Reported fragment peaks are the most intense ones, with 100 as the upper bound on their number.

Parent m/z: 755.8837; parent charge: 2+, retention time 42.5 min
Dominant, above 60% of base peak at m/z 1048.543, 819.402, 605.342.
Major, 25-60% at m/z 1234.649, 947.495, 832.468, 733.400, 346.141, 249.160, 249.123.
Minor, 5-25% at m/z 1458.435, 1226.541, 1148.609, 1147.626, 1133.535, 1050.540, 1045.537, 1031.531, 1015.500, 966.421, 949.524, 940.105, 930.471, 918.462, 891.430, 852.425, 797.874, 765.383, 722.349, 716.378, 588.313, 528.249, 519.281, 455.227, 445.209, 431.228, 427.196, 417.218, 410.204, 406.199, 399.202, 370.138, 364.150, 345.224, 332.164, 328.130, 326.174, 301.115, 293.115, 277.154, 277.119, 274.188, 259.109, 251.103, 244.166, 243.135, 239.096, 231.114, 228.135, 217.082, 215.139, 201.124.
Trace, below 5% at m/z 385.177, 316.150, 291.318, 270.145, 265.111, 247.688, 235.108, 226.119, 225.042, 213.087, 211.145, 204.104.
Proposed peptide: EFSVTDVQPYAVR [firm, 99%]
Mods: none | Molecular formula: C68H103N17O22 | Monoisotopic mass: 1509.7464 Da | Share of listed intensity explained: 54% | Bonds covered: 9 of 12 | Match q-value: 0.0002 | From protein: 97 kDa heat shock protein isoform X1 (LOC113523289, A0A6J3BTL3) | Protein positions: 394-406 | Order not fixed by the main ion series: E1-F2, P9-Y10, V12-R13
Fragment ions:
274.188 y2+
345.224 y3+
605.342 y5+
733.400 y6+
832.468 y7+
947.495 y8+
1048.543 y9+
1234.649 y11+
277.119 b2+
364.150 b3+
588.313 y5-NH3+
716.378 y6-NH3+
930.471 y8-NH3+
259.109 b2-H2O+
346.141 b3-H2O+
445.209 b4-H2O+
249.123 a2+
201.124 VT internal
217.082 TD internal
226.119 QP internal
228.135 VQ internal
235.108 FS internal
316.150 VTD internal
332.164 PYA internal
431.228 PYAV internal

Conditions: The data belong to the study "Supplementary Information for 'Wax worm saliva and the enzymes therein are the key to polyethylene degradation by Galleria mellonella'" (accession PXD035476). Sample from Galleria mellonella. Digestion protease: trypsin. Tandem mass spectra were obtained on Q Exactive HF.